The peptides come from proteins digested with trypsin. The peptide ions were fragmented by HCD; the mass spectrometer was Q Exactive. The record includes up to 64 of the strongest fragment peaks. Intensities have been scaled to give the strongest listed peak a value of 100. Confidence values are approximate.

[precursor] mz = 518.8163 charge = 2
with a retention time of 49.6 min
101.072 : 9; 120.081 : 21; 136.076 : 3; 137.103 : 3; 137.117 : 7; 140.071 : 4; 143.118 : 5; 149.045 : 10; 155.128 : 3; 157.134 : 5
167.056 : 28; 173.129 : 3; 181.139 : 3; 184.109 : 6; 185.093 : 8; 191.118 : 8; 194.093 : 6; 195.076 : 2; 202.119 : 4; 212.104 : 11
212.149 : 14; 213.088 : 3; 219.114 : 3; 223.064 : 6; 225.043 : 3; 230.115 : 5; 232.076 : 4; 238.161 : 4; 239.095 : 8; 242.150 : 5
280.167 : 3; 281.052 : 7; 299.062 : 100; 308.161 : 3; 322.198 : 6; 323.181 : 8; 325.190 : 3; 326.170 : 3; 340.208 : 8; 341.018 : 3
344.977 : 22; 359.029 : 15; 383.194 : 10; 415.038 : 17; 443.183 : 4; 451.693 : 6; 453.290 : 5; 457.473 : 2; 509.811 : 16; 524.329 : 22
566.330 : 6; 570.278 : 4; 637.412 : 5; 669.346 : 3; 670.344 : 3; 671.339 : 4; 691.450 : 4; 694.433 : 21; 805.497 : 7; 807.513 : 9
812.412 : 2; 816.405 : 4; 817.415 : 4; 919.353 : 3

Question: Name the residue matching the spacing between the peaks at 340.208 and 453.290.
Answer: Delta = 113.082; match: leucine or isoleucine (L/I) (residue mass 113.084).

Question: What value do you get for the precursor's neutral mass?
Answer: Result 1035.618 Da; calc: (m/z − 1.00728) × 2.

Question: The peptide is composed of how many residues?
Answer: Residue count: 10.

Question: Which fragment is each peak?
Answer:
155.128: y1 +K(+8)
212.149: y2 +G
340.208: y3 +Q
453.290: y4 +L
524.329: y5 +A
637.412: y6 +L
694.433: y7 +G
807.513: y8 +I
230.115: b2 +QT
137.117: y1-H2O
322.198: y3-H2O
323.181: y3-NH3
212.104: b2-H2O
213.088: b2-NH3
325.190: b3-H2O
326.170: b3-NH3
383.194: b4-NH3
566.330: b6-H2O
101.072: a1
202.119: a2
509.811: precursor-H2O++
242.150: int GLA

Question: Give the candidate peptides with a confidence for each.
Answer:
1. QTIGLALQGK(+8), 99%

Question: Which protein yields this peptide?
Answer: Probable ATP-dependent RNA helicase DDX10 (DDX10, Q13206), residues 98 to 107.

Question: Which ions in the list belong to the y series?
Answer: y1, y2, y3, y4, y5, y6, y7 and y8.